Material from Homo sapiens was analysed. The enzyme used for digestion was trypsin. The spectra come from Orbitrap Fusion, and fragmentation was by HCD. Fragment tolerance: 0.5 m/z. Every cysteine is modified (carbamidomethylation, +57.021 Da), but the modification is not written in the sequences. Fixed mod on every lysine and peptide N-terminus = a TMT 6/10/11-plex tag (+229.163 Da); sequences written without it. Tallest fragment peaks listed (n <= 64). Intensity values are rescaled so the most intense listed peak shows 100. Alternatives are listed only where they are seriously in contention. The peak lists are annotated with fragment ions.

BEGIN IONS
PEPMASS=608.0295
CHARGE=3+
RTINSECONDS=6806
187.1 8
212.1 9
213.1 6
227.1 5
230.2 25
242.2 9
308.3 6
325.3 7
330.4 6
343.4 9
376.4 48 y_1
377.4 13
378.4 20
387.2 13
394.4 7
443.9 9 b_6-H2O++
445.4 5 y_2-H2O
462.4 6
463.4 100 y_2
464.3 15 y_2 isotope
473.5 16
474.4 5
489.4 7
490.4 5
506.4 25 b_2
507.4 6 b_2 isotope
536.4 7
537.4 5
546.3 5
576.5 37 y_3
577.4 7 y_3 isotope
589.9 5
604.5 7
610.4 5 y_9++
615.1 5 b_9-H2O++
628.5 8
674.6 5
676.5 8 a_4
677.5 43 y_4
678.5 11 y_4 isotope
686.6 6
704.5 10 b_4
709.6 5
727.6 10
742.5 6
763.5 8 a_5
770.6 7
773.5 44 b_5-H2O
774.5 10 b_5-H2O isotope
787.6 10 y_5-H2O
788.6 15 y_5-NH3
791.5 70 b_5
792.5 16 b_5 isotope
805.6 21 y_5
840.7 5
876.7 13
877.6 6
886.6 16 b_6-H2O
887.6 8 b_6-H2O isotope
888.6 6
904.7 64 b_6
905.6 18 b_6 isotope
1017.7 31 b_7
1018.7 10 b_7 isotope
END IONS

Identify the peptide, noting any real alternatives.
1. FEPTSILQTLSK, probability 0.99

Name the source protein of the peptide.
Acyl-coenzyme A synthetase ACSM3, mitochondrial (ACSM3, Q53FZ2), residues 306 to 317.

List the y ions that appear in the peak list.
y1, y2, y3, y4, y5 and y9.

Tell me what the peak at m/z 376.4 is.
At m/z 376.4 the ion is y_1, which denotes the last residue (K), charge 1+.

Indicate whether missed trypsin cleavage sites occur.
Count: 0.